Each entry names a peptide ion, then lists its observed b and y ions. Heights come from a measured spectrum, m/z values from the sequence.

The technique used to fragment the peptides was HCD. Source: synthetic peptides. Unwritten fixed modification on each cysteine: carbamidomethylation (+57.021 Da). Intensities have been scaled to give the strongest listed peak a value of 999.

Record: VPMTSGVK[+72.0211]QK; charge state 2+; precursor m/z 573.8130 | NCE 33
147.113 ... 141 = y_1;
197.128 ... 360 = b_2;
275.171 ... 87 = y_2;
328.169 ... 24 = b_3;
410.232 ... 26 = y_7 2+;
429.217 ... 31 = b_4;
475.287 ... 209 = y_3;
475.752 ... 17 = y_8 2+;
524.279 ... 794 = y_9 2+;
573.270 ... 110 = b_6;
574.356 ... 59 = y_4;
631.377 ... 169 = y_5;
672.339 ... 18 = b_7;
718.409 ... 392 = y_6;
819.457 ... 999 = y_7;
950.498 ... 621 = y_8;
1047.550 ... 190 = y_9

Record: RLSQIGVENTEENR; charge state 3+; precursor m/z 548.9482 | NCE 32
175.119 ... 279 = y_1;
243.145 ... 37 = b_4 2+;
270.192 ... 30 = b_2;
274.127 ... 14 = y_4 2+;
289.162 ... 163 = y_2;
299.687 ... 89 = b_5 2+;
324.651 ... 45 = y_5 2+;
328.198 ... 171 = b_6 2+;
357.224 ... 39 = b_3;
377.732 ... 34 = b_7 2+;
381.672 ... 2 = y_6 2+;
418.204 ... 250 = y_3;
442.253 ... 54 = b_8 2+;
485.283 ... 999 = b_4;
495.728 ... 6 = y_8 2+;
547.247 ... 349 = y_4;
598.367 ... 205 = b_5;
614.320 ... 8 = b_11 2+;
648.295 ... 225 = y_5;
655.389 ... 924 = b_6;
688.326 ... 4 = y_12 2+;
754.457 ... 393 = b_7;
762.338 ... 379 = y_6;
883.500 ... 195 = b_8;
891.380 ... 367 = y_7;
990.449 ... 35 = y_8;
997.543 ... 41 = b_9;
1047.470 ... 60 = y_9;
1098.590 ... 13 = b_10;
1356.675 ... 3 = b_12

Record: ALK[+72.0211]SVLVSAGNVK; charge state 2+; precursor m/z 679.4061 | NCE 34
147.113 ... 158 = y_1;
185.128 ... 141 = b_2;
246.181 ... 62 = y_2;
360.224 ... 77 = y_3;
385.245 ... 539 = b_3;
417.246 ... 145 = y_4;
472.277 ... 88 = b_4;
488.283 ... 208 = y_5;
575.315 ... 718 = y_6;
587.346 ... 38 = y_11 2+;
674.383 ... 519 = y_7;
787.467 ... 809 = y_8;
886.536 ... 416 = y_9;
973.568 ... 999 = y_10;
1173.684 ... 264 = y_11

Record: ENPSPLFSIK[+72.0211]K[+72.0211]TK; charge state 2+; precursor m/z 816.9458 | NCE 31
147.113 ... 852 = y_1;
244.093 ... 999 = b_2;
248.160 ... 234 = y_2;
448.277 ... 278 = y_3;
603.361 ... 580 = y_9 2+;
646.877 ... 97 = y_10 2+;
648.393 ... 246 = y_4;
695.403 ... 243 = y_11 2+;
848.509 ... 678 = y_6;
985.499 ... 35 = b_9;
995.577 ... 383 = y_7;
1108.661 ... 110 = y_8;
1205.714 ... 904 = y_9;
1292.746 ... 128 = y_10;
1389.799 ... 190 = y_11

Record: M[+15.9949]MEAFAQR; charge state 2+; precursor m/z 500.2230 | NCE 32
175.119 ... 999 = y_1;
261.145 ... 21 = y_4 2+;
279.083 ... 253 = b_2;
303.178 ... 102 = y_2;
361.185 ... 149 = y_6 2+;
374.215 ... 320 = y_3;
408.126 ... 107 = b_3;
426.705 ... 36 = y_7 2+;
479.163 ... 28 = b_4;
521.283 ... 329 = y_4;
592.320 ... 729 = y_5;
626.231 ... 3 = b_5;
697.268 ... 16 = b_6;
721.363 ... 893 = y_6;
825.327 ... 5 = b_7;
852.403 ... 190 = y_7

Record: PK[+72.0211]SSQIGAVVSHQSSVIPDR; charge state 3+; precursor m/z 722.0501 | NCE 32
175.119 ... 732 = y_1;
290.146 ... 63 = y_2;
298.176 ... 999 = b_2;
300.179 ... 17 = y_5 2+;
300.653 ... 10 = b_5 2+;
357.195 ... 130 = b_6 2+;
385.208 ... 342 = b_3;
385.706 ... 221 = b_7 2+;
387.199 ... 885 = y_3;
421.224 ... 281 = b_8 2+;
451.241 ... 14 = y_8 2+;
470.759 ... 128 = b_9 2+;
472.240 ... 100 = b_4;
500.283 ... 248 = y_4;
519.770 ... 388 = y_9 2+;
563.286 ... 322 = y_10 2+;
599.351 ... 114 = y_5;
600.299 ... 239 = b_5;
612.820 ... 175 = y_11 2+;
632.338 ... 78 = b_12 2+;
662.354 ... 100 = y_12 2+;
686.383 ... 302 = y_6;
696.367 ... 302 = b_13 2+;
697.873 ... 71 = y_13 2+;
713.383 ... 304 = b_6;
726.384 ... 368 = y_14 2+;
739.884 ... 48 = b_14 2+;
770.404 ... 113 = b_7;
773.415 ... 802 = y_7;
782.926 ... 152 = y_15 2+;
832.934 ... 69 = b_16 2+;
841.441 ... 346 = b_8;
846.955 ... 36 = y_16 2+;
889.476 ... 84 = b_17 2+;
890.471 ... 180 = y_17 2+;
901.474 ... 557 = y_8;
933.987 ... 679 = y_18 2+;
940.510 ... 306 = b_9;
995.516 ... 30 = b_19 2+;
1034.045 ... 107 = y_19 2+;
1038.533 ... 263 = y_9;
1125.565 ... 528 = y_10;
1224.633 ... 324 = y_11;
1263.669 ... 33 = b_12;
1323.702 ... 66 = y_12;
1394.739 ... 39 = y_13;
1451.760 ... 112 = y_14;
1564.844 ... 13 = y_15;
1692.903 ... 2 = y_16

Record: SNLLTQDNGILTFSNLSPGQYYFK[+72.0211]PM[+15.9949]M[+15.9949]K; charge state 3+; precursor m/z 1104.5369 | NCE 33
147.113 ... 205 = y_1;
202.082 ... 854 = b_2;
294.148 ... 124 = y_2;
315.166 ... 734 = b_3;
428.250 ... 160 = b_4;
441.184 ... 61 = y_3;
529.298 ... 61 = b_5;
538.236 ... 999 = y_4;
670.307 ... 124 = y_9 2+;
738.352 ... 228 = y_5;
747.344 ... 74 = y_11 2+;
885.421 ... 114 = y_6;
886.427 ... 96 = b_8;
943.448 ... 129 = b_9;
1048.484 ... 109 = y_7;
1056.532 ... 106 = b_10;
1169.616 ... 65 = b_11;
1211.547 ... 108 = y_8;
1213.592 ... 95 = y_20 2+;
1493.680 ... 145 = y_11

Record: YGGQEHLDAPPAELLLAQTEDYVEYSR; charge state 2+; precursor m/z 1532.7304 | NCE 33
175.119 ... 135 = y_1;
672.274 ... 598 = b_6;
785.358 ... 244 = b_7;
816.389 ... 409 = y_6;
900.385 ... 933 = b_8;
971.422 ... 999 = b_9;
1161.506 ... 183 = y_9;
1360.602 ... 200 = y_11;
1473.686 ... 193 = y_12

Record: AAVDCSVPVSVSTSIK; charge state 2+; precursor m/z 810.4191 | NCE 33
143.081 ... 103 = b_2;
147.113 ... 999 = y_1;
242.150 ... 384 = b_3;
260.197 ... 317 = y_2;
347.229 ... 186 = y_3;
357.177 ... 144 = b_4;
448.277 ... 116 = y_4;
535.309 ... 261 = y_5;
820.477 ... 218 = y_8